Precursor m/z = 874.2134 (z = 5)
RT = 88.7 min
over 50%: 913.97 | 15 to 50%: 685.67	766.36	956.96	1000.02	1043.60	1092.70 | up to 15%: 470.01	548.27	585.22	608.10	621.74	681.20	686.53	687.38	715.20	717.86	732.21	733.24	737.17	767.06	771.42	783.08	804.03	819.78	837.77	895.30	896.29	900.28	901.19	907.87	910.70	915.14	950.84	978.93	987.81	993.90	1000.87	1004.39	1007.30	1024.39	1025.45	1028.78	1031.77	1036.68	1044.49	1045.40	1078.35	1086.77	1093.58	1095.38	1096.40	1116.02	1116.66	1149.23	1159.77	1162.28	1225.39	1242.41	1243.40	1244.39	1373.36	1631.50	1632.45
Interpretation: LNEIDFYEAFMEEPVTIPDKPN(deam)SEEEIVNFVEEHRR picked at isotope +1
Conf.: 35%
Other contenders: LNEIDFYEAFMEEPVTIPDKPNSEEEIVN(deam)FVEEHRR picked at isotope +1 (20%); LNEIDFYEAFMEEPVTIPDKPN(deam)SEEEIVN(deam)FVEEHRR (20%)
A deamidated peptide is hard to tell from a heavier isotope of the unmodified one.
Neutral mass: 4366.031 Da (M+1 peak)
Peak identities, assuming the first: {"b10": 1242.41, "b9": 1095.38, "b10 iso1": 1243.40, "b8": 1024.39, "b6": 732.21, "b9 iso1": 1096.40, "b13": 1631.50, "b13 iso1": 1632.45, "b7": 895.30, "b6 iso1": 733.24, "b8 iso1": 1025.45, "b7 iso1": 896.29}

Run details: The protease used was trypsin. Precursors were fragmented using CID. Fragment tolerance: 0.5 m/z.